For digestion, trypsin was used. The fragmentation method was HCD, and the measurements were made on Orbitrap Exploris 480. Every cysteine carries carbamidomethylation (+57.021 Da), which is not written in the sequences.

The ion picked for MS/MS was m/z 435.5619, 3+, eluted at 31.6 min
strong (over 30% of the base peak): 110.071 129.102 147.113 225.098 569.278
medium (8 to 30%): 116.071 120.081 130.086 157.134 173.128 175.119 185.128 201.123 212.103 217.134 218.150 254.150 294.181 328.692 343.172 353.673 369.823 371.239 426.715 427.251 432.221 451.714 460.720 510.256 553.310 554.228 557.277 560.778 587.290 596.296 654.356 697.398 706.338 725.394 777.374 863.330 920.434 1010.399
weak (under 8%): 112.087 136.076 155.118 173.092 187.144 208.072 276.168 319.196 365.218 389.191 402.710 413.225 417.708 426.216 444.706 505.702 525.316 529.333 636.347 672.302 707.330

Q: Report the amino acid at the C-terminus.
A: That is arginine (R).

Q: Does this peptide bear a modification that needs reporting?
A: Reportable modification: yes; methylation on E5.

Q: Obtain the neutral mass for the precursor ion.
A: In daltons, 1303.664, from (m/z − 1.00728) × 3.

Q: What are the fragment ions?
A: {"175.119": "y1", "432.221": "y3", "569.278": "y4", "706.338": "y5", "353.673": "y5 2+", "777.374": "y6", "389.191": "y6 2+", "920.434": "y7", "460.720": "y7 2+", "510.256": "y8 2+", "560.778": "y9 2+", "596.296": "y10 2+", "185.128": "b2", "451.714": "y7-H2O 2+", "587.290": "y10-H2O 2+", "157.134": "a2", "110.071": "Imm-H", "112.087": "Imm-R-NH3"}

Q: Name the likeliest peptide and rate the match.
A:
1) IATVE(+14.02)AHHQER - highly likely